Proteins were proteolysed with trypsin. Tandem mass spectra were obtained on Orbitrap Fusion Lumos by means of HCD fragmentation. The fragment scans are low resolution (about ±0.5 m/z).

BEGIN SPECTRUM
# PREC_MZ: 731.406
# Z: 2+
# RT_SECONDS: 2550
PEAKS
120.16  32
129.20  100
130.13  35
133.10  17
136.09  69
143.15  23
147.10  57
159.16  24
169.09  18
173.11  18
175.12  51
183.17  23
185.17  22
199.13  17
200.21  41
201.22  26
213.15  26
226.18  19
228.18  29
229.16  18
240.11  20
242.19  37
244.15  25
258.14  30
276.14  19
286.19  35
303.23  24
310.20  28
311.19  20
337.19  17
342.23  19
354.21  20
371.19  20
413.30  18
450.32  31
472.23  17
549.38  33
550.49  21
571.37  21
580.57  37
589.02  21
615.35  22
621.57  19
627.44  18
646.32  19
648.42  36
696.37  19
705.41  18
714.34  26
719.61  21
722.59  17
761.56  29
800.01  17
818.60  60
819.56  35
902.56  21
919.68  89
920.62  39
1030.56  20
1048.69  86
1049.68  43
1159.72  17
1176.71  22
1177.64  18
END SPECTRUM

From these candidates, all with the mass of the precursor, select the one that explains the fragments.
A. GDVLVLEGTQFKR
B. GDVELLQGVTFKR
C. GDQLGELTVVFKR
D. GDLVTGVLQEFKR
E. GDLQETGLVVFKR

Candidate E: GDLQETGLVVFKR. A count of matched b and y ions gives 5 for A, 7 for B, 8 for C, 9 for D and 14 for E.

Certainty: 99%
Annotation: 175.12 [y1], 303.23 [y2], 450.32 [y3], 549.38 [y4], 648.42 [y5], 761.56 [y6], 818.60 [y7], 919.68 [y8], 1048.69 [y9], 1176.71 [y10], 589.02 [y10^2], 173.11 [b2], 286.19 [b3], 902.56 [y8-NH3], 258.14 [a3], 1159.72 [b11 or y10-NH3], 722.59 [prec-H2O^2], 120.16 [imm. F], 819.56 [y7 13C], 920.62 [y8 13C], 1049.68 [y9 13C], 1177.64 [y10 13C]